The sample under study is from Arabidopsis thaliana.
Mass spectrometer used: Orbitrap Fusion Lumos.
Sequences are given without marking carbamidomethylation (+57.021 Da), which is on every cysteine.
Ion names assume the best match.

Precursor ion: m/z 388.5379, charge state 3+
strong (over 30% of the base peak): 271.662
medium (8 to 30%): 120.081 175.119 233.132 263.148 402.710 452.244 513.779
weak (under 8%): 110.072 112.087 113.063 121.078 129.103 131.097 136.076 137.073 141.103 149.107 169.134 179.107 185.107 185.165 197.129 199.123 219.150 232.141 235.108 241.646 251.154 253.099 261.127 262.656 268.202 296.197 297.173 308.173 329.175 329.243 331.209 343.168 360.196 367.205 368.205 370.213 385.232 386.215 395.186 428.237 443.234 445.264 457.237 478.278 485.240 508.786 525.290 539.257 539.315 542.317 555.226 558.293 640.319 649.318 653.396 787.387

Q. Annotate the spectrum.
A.
175.12	y1 +R
445.26	y3 +NR
542.32	y4 +P
271.66	y4^2
329.18	y5^2 +D
402.71	y6^2 +F
452.24	y7^2 +V
508.79	y8^2 +L
261.13	b2 +M[Oxidation]L
360.20	b3 +V
428.24	y3-NH3
525.29	y4-NH3
263.15	y4-NH3^2
640.32	y5-NH3
787.39	y6-NH3
443.23	y7-H2O^2
197.13	b2-CH4SO
296.20	b3-CH4SO
558.29	b5-CH4SO
233.13	a2
367.21	parent-CH4SO^3
368.21	internal-PNR
112.09	immonium R-NH3
120.08	immonium F

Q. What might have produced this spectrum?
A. M[Oxidation]LVFDPNRR [firm, 99%]